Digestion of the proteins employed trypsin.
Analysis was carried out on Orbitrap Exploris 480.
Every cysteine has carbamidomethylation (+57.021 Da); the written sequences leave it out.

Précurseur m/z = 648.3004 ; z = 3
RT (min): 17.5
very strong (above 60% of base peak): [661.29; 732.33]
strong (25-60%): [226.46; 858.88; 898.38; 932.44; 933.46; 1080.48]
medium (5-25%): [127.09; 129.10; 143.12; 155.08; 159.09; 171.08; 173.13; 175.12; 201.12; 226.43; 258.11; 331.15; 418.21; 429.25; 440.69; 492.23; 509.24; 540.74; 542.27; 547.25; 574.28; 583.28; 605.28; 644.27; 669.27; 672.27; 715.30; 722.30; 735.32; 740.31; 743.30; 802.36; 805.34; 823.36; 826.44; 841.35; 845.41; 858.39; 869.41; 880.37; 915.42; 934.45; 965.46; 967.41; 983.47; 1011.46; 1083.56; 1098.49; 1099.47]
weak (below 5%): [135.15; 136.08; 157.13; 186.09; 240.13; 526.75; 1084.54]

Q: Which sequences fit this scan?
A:
- EELHCATGISLANEQDR (prob. 0.99)

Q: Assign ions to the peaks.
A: 175.12 (y1), 418.21 (y3), 547.25 (y4), 661.29 (y5), 331.15 (y5++), 732.33 (y6), 845.41 (y7), 932.44 (y8), 509.24 (b4), 669.27 (b5), 740.31 (b6), 841.35 (b7), 898.38 (b8), 1011.46 (b9), 1098.49 (b10), 644.27 (y5-NH3), 715.30 (y6-NH3), 915.42 (y8-NH3), 1084.54 (y10-H2O), 722.30 (b6-H2O), 823.36 (b7-H2O), 880.37 (b8-H2O), 440.69 (b8-H2O++), 1080.48 (b10-H2O), 540.74 (b10-H2O++), 983.47 (a9), 173.13 (internal IS-CO), 186.09 (internal AN), 201.12 (internal IS), 258.11 (internal EQ)